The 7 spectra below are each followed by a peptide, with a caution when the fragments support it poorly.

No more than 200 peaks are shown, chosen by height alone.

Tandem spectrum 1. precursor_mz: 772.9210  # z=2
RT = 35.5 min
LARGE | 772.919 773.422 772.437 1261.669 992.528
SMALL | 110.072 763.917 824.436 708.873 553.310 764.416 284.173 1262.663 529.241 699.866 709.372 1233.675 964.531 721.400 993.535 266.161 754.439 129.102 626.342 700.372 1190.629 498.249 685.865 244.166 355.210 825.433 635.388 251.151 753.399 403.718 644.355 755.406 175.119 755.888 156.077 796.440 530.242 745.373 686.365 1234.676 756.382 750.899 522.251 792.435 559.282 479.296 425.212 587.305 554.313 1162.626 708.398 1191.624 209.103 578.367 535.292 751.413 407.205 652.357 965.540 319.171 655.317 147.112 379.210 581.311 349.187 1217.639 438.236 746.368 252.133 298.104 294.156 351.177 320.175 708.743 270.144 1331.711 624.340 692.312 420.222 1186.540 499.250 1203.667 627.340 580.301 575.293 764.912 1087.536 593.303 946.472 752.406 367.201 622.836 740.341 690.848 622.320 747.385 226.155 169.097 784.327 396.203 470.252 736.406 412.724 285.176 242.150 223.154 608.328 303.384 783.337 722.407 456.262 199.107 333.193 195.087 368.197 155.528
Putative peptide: [Carbamidomethyl]-RGAPAAATAPAPTAHK
Conf.: 65%
Annotation:
* 110.072 = immonium H
* 129.102 = y1-H2O
* 147.112 = y1
* 169.097 = int. AP
* 199.107 = int. PT
* 209.103 = int. AH
* 252.133 = int. TAP-H2O
* 266.161 = y2-H2O
* 270.144 = int. TAP
* 284.173 = y2
* 285.176 = y2 isotope
* 355.210 = y3
* 367.201 = int. PAPT
* 368.197 = b8-H2O(2+)
* 403.718 = b9-H2O(2+)
* 407.205 = int. PTAH
* 412.724 = b9(2+)
* 438.236 = y9-H2O(2+)
* 456.262 = y4
* 535.292 = y5-H2O
* 553.310 = y5
* 554.313 = y5 isotope
* 575.293 = int. PAPTAH
* 581.311 = b6
* 587.305 = b13-NH3(2+)
* 624.340 = y6
* 652.357 = b7
* 699.866 = b15(2+)
* 700.372 = b15(2+) isotope
* 721.400 = y7
* 722.407 = y7 isotope
* 753.399 = b8
* 763.917 = p-H2O(2+)
* 764.416 = p-H2O(2+) isotope
* 764.912 = p-H2O(2+) 2nd isotope
* 772.919 = p(2+)
* 773.422 = p(2+) isotope
* 792.435 = y8
* 796.440 = a9
* 824.436 = b9
* 825.433 = b9 isotope
* 964.531 = y10
* 965.540 = y10 isotope
* 992.528 = b11
* 993.535 = b11 isotope
* 1190.629 = b13
* 1191.624 = b13 isotope
* 1203.667 = y13
* 1233.675 = a14
* 1234.676 = a14 isotope
* 1261.669 = b14
* 1262.663 = b14 isotope
* 1331.711 = y15

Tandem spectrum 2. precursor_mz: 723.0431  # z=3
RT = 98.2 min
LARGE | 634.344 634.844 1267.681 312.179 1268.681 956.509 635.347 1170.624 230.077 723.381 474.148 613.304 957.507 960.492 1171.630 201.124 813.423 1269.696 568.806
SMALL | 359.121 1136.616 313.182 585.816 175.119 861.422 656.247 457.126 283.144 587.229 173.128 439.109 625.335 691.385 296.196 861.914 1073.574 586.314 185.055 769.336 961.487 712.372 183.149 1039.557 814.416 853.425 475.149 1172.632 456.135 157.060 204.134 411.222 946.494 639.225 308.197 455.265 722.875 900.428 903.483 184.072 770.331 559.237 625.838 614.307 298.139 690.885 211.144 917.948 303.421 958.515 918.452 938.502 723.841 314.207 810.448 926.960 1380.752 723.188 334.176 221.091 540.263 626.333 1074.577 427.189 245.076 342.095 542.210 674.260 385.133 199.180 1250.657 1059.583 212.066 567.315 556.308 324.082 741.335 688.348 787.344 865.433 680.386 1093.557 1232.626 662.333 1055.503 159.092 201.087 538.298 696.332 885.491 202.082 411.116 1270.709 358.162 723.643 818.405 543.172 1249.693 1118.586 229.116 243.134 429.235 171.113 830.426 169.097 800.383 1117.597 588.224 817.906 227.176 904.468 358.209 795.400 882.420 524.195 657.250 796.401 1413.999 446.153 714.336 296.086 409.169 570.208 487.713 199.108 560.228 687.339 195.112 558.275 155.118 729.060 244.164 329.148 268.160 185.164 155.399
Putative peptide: NN[Deamidated]EDISIIPPLFTVSVDHR
Conf.: 50%
Alternative assignments: N[Deamidated]NEDISIIPPLFTVSVDHR [50%]
Annotation (first sequence):
* 173.128 = int. IS-CO
* 175.119 = y1
* 183.149 = int. IP-CO
* 195.112 = int. PP
* 199.180 = int. II-CO
* 201.124 = int. IS
* 202.082 = a2
* 211.144 = int. IP
* 212.066 = b2-H2O
* 227.176 = int. II
* 229.116 = int. DI
* 230.077 = b2
* 245.076 = int. N[Deamidated]E
* 296.196 = int. ISI-H2O
* 308.197 = int. IPP
* 312.179 = y2
* 313.182 = y2 isotope
* 314.207 = int. ISI
* 342.095 = b3-NH3
* 358.162 = int. EDI
* 359.121 = b3
* 429.235 = int. DISI
* 446.153 = a4
* 455.265 = int. PPLF
* 456.135 = b4-H2O
* 457.126 = b4-NH3
* 474.148 = b4
* 475.149 = b4 isotope
* 559.237 = a5
* 570.208 = b5-NH3
* 585.816 = y10(2+)
* 586.314 = y10(2+) isotope
* 587.229 = b5
* 613.304 = y5
* 614.307 = y5 isotope
* 625.335 = y11-H2O(2+)
* 625.838 = y11-H2O(2+) isotope
* 634.344 = y11(2+)
* 634.844 = y11(2+) isotope
* 635.347 = y11(2+) 2nd isotope
* 656.247 = b6-H2O
* 657.250 = b6-H2O isotope
* 674.260 = b6
* 690.885 = y12(2+)
* 712.372 = y6
* 769.336 = b7-H2O
* 787.344 = b7
* 795.400 = y7-H2O
* 796.401 = y7-H2O isotope
* 813.423 = y7
* 882.420 = b8-H2O
* 900.428 = b8
* 960.492 = y8
* 961.487 = y8 isotope
* 1073.574 = y9
* 1074.577 = y9 isotope
* 1170.624 = y10
* 1171.630 = y10 isotope
* 1172.632 = y10 2nd isotope
* 1250.657 = y11-NH3
* 1267.681 = y11
* 1268.681 = y11 isotope
* 1380.752 = y12

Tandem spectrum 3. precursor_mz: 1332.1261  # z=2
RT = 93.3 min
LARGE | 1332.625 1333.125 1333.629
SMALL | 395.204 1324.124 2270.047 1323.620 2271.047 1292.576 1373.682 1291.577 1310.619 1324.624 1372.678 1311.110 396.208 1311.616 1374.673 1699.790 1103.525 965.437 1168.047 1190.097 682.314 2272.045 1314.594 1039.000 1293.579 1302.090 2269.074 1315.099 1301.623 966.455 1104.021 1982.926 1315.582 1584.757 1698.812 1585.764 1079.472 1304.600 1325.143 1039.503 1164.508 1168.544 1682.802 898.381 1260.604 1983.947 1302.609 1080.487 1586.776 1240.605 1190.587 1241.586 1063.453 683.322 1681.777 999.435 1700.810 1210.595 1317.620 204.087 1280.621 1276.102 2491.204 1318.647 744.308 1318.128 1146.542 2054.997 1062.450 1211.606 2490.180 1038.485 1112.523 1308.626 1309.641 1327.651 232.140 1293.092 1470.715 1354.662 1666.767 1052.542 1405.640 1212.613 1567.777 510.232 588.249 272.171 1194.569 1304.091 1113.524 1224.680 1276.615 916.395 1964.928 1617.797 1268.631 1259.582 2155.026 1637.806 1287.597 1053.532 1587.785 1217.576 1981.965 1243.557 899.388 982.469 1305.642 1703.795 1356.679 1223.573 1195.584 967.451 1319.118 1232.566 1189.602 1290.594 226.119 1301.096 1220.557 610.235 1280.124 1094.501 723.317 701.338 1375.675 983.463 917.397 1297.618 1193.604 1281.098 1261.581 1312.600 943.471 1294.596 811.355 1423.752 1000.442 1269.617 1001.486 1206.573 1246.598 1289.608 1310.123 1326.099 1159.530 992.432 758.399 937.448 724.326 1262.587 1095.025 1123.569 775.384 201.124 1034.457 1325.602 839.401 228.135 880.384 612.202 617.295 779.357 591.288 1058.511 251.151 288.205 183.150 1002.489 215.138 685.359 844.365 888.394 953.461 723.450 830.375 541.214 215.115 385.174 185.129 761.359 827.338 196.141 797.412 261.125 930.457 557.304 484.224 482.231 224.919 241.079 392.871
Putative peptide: LSEEEILENPDLFLTSEATDYGR, carrying a sodium ion in place of a proton (+21.982 Da) at an undetermined site
Conf.: 90%
Annotation:
* 201.124 = b2
* 215.115 = y2-NH3
* 232.140 = y2
* 395.204 = y3
* 396.208 = y3 isotope
* 510.232 = y4
* 588.249 = b5
* 682.314 = y6
* 683.322 = y6 isotope
* 701.338 = b6
* 811.355 = y7
* 880.384 = y8-H2O
* 898.381 = y8
* 899.388 = y8 isotope
* 916.395 = y16-H2O(2+)
* 937.448 = a8
* 965.437 = b8
* 999.435 = y9
* 1000.442 = y9 isotope
* 1038.485 = y18(2+)
* 1062.450 = b9-NH3
* 1079.472 = b9
* 1094.501 = y10-H2O
* 1112.523 = y10
* 1113.524 = y10 isotope
* 1159.530 = b10-NH3
* 1223.573 = y21-NH3(2+)
* 1241.586 = y11-H2O
* 1259.582 = y11
* 1291.577 = b11
* 1292.576 = b11 isotope
* 1293.579 = b11 2nd isotope
* 1323.620 = p-NH3(2+)
* 1324.124 = p-NH3(2+) isotope
* 1324.624 = p-NH3(2+) 2nd isotope
* 1354.662 = y12-H2O
* 1372.678 = y12
* 1373.682 = y12 isotope
* 1584.757 = y14
* 1585.764 = y14 isotope
* 1586.776 = y14 2nd isotope
* 1587.785 = y14 3rd isotope
* 1681.777 = y15-NH3
* 1698.812 = y15
* 1964.928 = b17-NH3
* 2269.074 = b20

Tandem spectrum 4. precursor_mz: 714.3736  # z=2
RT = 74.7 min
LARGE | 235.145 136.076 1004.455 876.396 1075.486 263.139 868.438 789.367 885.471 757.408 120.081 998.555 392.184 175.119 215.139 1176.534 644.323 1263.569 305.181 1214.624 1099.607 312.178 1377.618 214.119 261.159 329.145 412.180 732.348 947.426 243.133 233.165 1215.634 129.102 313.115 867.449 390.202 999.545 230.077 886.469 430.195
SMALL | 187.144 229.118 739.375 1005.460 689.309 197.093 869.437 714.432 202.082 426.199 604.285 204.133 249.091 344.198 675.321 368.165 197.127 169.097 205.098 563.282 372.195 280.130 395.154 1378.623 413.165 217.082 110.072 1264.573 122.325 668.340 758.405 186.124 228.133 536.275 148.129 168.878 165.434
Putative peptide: VNDTIQID[Dehydrated]LETGK
Conf.: 60%
Alternative assignments: VNDTIQIDLE[Dehydrated]TGK [25%]
Annotation (first sequence):
* 129.102 = y1-H2O
* 186.124 = a2
* 197.093 = b2-NH3
* 204.133 = y2
* 214.119 = b2
* 305.181 = y3
* 329.145 = b3
* 412.180 = b4-H2O
* 413.165 = b4-NH3
* 430.195 = b4
* 644.323 = y6
* 757.408 = y7
* 758.405 = y7 isotope
* 867.449 = y8-H2O
* 868.438 = y8-NH3
* 869.437 = y8-NH3 isotope
* 885.471 = y8
* 886.469 = y8 isotope
* 998.555 = y9
* 1099.607 = y10
* 1214.624 = y11
* 1215.634 = y11 isotope

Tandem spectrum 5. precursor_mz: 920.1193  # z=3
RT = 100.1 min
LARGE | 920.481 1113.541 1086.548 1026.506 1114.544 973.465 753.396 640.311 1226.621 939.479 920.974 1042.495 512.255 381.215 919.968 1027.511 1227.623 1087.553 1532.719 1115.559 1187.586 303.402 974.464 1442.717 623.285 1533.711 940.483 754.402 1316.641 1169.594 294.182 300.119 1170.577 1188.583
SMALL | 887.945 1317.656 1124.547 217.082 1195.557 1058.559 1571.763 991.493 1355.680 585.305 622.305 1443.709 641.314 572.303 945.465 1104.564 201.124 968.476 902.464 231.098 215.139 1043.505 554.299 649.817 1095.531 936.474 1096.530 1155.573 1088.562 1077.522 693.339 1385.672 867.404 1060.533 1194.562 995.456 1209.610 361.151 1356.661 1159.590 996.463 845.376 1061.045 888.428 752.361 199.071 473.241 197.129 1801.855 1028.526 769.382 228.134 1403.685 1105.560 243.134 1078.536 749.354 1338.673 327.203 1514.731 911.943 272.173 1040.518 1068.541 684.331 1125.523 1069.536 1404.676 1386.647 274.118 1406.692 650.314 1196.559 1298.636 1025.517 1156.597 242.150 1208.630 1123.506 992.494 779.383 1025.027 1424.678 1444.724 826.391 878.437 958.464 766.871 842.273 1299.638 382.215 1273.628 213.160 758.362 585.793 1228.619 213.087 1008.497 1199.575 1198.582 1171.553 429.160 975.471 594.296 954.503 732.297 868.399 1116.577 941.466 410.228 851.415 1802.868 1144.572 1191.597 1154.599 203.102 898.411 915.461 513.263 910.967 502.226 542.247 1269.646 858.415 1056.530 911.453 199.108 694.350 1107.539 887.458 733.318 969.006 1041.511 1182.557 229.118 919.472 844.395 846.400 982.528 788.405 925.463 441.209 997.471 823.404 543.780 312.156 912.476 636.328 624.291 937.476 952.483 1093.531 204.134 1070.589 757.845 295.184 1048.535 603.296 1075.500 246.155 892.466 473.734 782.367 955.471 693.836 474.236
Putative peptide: KID[Dehydrated]LDSDGFLTESELSSWIQMSFK
Conf.: 25%
Alternative assignments: KIDLD[Dehydrated]SDGFLTESELSSWIQMSFK [25%]; KIDLDSD[Dehydrated]GFLTESELSSWIQMSFK [25%]; KIDLDS[Dehydrated]DGFLTESELSSWIQMSFK [10%]
Annotation (first sequence):
* 197.129 = int. LT-H2O
* 199.071 = int. ES-H2O
* 201.124 = int. LS
* 203.102 = int. TE-CO
* 213.087 = int. TE-H2O
* 215.139 = int. LT
* 217.082 = int. ES
* 229.118 = int. LD
* 231.098 = int. TE
* 242.150 = int. IQ
* 243.134 = int. EL
* 274.118 = int. SW
* 294.182 = y2
* 295.184 = y2 isotope
* 361.151 = int. SSW
* 381.215 = y3
* 382.215 = y3 isotope
* 474.236 = int. LSSW
* 512.255 = y4
* 513.263 = y4 isotope
* 543.780 = b10(2+)
* 585.305 = b11-H2O(2+)
* 585.793 = b11-NH3(2+)
* 594.296 = b11(2+)
* 622.305 = y5-H2O
* 623.285 = y5-NH3
* 624.291 = y5-NH3 isotope
* 636.328 = b6-H2O
* 640.311 = y5
* 641.314 = y5 isotope
* 649.817 = b12-H2O(2+)
* 650.314 = b12-H2O(2+) isotope
* 693.339 = b13-H2O(2+)
* 693.836 = b13-H2O(2+) isotope
* 752.361 = b7-NH3
* 753.396 = y6
* 754.402 = y6 isotope
* 757.845 = b14-H2O(2+)
* 758.362 = b14-NH3(2+)
* 766.871 = b14(2+)
* 769.382 = b7
* 823.404 = b15(2+)
* 826.391 = b8
* 858.415 = b16-NH3(2+)
* 939.479 = y7
* 940.483 = y7 isotope
* 945.465 = a9
* 955.471 = b9-H2O
* 958.464 = y16-NH3(2+)
* 973.465 = b9
* 974.464 = b9 isotope
* 975.471 = b9 2nd isotope
* 1008.497 = y8-H2O
* 1026.506 = y8
* 1027.511 = y8 isotope
* 1058.559 = a10
* 1068.541 = b10-H2O
* 1069.536 = b10-H2O isotope
* 1086.548 = b10
* 1087.553 = b10 isotope
* 1088.562 = b10 2nd isotope
* 1095.531 = y9-H2O
* 1096.530 = y9-H2O isotope
* 1113.541 = y9
* 1114.544 = y9 isotope
* 1169.594 = b11-H2O
* 1170.577 = b11-NH3
* 1187.586 = b11
* 1188.583 = b11 isotope
* 1208.630 = y10-H2O
* 1209.610 = y10-NH3
* 1226.621 = y10
* 1227.623 = y10 isotope
* 1228.619 = y10 2nd isotope
* 1298.636 = b12-H2O
* 1299.638 = b12-H2O isotope
* 1316.641 = b12
* 1355.680 = y11
* 1385.672 = b13-H2O
* 1386.647 = b13-NH3
* 1403.685 = b13
* 1424.678 = y12-H2O
* 1442.717 = y12
* 1443.709 = y12 isotope
* 1444.724 = y12 2nd isotope
* 1514.731 = b14-H2O
* 1532.719 = b14
* 1533.711 = b14 isotope
* 1571.763 = y13
* 1801.855 = b17-H2O
* 1802.868 = b17-H2O isotope

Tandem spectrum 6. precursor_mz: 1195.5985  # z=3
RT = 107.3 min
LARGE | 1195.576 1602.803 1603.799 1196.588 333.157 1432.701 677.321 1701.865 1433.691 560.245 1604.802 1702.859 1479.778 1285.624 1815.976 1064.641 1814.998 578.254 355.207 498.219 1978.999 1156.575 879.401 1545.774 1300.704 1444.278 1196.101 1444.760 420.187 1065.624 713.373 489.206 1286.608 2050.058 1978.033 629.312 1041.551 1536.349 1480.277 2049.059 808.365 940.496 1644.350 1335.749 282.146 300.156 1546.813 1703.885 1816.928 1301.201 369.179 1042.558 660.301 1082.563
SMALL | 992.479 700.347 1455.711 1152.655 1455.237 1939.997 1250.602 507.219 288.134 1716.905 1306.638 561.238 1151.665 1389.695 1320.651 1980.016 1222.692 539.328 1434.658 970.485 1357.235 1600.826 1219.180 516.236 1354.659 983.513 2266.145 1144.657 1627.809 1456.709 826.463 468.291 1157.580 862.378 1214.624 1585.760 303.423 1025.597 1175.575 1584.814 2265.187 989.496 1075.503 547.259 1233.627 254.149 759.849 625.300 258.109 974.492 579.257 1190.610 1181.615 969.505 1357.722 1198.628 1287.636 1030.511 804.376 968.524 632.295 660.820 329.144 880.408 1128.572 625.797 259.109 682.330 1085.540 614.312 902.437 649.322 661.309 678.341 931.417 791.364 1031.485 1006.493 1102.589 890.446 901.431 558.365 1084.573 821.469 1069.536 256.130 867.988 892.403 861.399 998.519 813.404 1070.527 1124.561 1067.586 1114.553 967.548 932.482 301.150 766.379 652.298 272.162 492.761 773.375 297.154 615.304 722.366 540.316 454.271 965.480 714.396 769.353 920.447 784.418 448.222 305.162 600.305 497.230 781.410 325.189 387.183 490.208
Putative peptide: [Carbamidomethyl]-FQSSAVMALQEASEAYLVGLFEDTNLC[Propionamide]AIHAK
Conf.: 40%
Annotation:
* 258.109 = int. QE
* 305.162 = a2
* 329.144 = int. QEA
* 333.157 = b2
* 355.207 = y3
* 420.187 = b3
* 468.291 = y4
* 489.206 = b4-H2O
* 490.208 = b4-H2O isotope
* 507.219 = b4
* 539.328 = y5
* 560.245 = b5-H2O
* 561.238 = b5-NH3
* 578.254 = b5
* 579.257 = b5 isotope
* 660.301 = b6-NH3
* 661.309 = b6-NH3 isotope
* 677.321 = b6
* 713.373 = y6
* 773.375 = y13(2+)
* 808.365 = b7
* 826.463 = y7
* 861.399 = b8-H2O
* 862.378 = b8-NH3
* 879.401 = b8
* 880.408 = b8 isotope
* 940.496 = y8
* 974.492 = b9-H2O
* 989.496 = y17(2+)
* 992.479 = b9
* 1041.551 = y9
* 1042.558 = y9 isotope
* 1124.561 = y20-NH3(2+)
* 1156.575 = y10
* 1157.580 = y10 isotope
* 1285.624 = y11
* 1320.651 = b12
* 1432.701 = y12
* 1545.774 = y13
* 1584.814 = y14-H2O
* 1585.760 = y14-NH3
* 1602.803 = y14
* 1603.799 = y14 isotope
* 1604.802 = y14 2nd isotope
* 1701.865 = y15
* 1702.859 = y15 isotope
* 1978.033 = y17
* 2049.059 = y18
* 2050.058 = y18 isotope

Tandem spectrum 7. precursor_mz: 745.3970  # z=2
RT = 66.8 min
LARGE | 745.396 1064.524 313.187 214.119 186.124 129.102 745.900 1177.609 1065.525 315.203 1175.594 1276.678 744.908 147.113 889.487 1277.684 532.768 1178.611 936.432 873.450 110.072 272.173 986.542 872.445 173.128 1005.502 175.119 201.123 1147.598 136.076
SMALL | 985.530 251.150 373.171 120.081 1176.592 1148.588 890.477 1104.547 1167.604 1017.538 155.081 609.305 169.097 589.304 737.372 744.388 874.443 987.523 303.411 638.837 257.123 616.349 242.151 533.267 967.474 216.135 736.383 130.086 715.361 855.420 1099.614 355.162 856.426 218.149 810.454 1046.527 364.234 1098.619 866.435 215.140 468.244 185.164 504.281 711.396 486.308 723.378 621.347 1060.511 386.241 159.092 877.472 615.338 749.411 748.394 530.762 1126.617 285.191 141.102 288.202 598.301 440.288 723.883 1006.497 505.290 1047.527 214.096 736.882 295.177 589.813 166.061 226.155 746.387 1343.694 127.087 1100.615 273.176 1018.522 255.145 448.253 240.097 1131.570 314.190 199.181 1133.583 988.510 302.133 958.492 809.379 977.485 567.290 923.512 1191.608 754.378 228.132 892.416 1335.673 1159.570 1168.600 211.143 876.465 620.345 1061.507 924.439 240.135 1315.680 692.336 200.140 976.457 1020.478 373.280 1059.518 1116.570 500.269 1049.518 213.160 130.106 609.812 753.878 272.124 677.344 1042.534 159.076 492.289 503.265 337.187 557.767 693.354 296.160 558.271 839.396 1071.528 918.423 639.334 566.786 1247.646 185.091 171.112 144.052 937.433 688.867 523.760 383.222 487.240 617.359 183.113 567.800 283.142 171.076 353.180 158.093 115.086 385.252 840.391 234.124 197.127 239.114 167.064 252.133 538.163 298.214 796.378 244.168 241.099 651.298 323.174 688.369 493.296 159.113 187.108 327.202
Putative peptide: NVVLPTETEVAPAK plus a sodium ion in place of a proton (+21.982 Da), site not determined
Conf.: 90%
Annotation:
* 129.102 = y1-H2O
* 130.086 = y1-NH3
* 130.106 = y1-H2O isotope
* 141.102 = int. AP-CO
* 147.113 = y1
* 169.097 = int. AP
* 171.112 = int. VA
* 185.164 = int. VL-CO
* 186.124 = a2
* 200.140 = y2-H2O
* 201.123 = y2-NH3
* 211.143 = int. LP
* 213.160 = int. VL
* 214.119 = b2
* 218.149 = y2
* 240.135 = int. APA
* 285.191 = a3
* 295.177 = b3-H2O
* 296.160 = b3-NH3
* 313.187 = b3
* 314.190 = b3 isotope
* 315.203 = y3
* 386.241 = y4
* 523.760 = y10-H2O(2+)
* 532.768 = y10(2+)
* 533.267 = y10(2+) isotope
* 589.304 = y11(2+)
* 638.837 = y12(2+)
* 639.334 = y12(2+) isotope
* 688.369 = y13(2+)
* 688.867 = y13(2+) isotope
* 745.396 = p(2+)
* 745.900 = p(2+) isotope
* 967.474 = y9
* 1064.524 = y10
* 1065.525 = y10 isotope
* 1104.547 = b10
* 1147.598 = a11
* 1175.594 = b11
* 1176.592 = b11 isotope
* 1177.609 = y11
* 1178.611 = y11 isotope
* 1276.678 = y12
* 1277.684 = y12 isotope
* 1315.680 = a13
* 1343.694 = b13

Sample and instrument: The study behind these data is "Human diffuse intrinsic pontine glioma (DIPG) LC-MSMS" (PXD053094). The biological material was derived from Homo sapiens. The study examines how H3.3K27M oncohistones drive CREB5/ID1 expression to sustain stem-like states in diffuse intrinsic pontine glioma cells, and how CREB5 cooperates with BRG1. Flag-tag immunoprecipitation coupled with mass spectrometry was used to identify interaction partners of a Flag-tagged bait, compared with an empty-vector control. Enzyme used for proteolysis: trypsin. Setup: Q Exactive HF, HCD.